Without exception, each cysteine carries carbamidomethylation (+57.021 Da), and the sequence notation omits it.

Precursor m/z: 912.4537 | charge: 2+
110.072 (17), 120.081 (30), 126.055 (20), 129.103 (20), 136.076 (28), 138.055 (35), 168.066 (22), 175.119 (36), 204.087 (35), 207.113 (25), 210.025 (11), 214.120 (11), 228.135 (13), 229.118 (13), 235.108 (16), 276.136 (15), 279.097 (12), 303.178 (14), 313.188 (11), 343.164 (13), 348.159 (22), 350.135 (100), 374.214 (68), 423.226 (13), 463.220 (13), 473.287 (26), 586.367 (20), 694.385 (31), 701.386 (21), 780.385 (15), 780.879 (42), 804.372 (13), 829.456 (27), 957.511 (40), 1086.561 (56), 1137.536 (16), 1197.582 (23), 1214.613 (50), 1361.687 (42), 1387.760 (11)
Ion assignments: b3 (350.135), y3 (374.214), y9 (1086.561), y10 (1214.613), y11 (1361.687), y8 (957.511), y1 (175.119), immonium F (120.081), immonium Y (136.076), y7 (829.456), y4 (473.287), a2 (207.113), y10-NH3 (1197.582), y5 (586.367), b2 (235.108), FQ internal (276.136), y2 (303.178), DL internal (229.118), b4 (463.220), YD internal (279.097)
Peptide: AYDLFQEQQDLVAQR (confident, 99%)
Modified residues: none
Chemical formula: C80H122N22O27
Bonds covered: 12 of 14
Neutral mass: 1822.893 Da

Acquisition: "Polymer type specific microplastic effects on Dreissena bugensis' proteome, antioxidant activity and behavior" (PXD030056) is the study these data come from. Sample source (organism): Dreissena rostriformis bugensis. The sample: material: digestive gland. Digestion was done with trypsin. Mass spectrometer used: Q Exactive HF-X.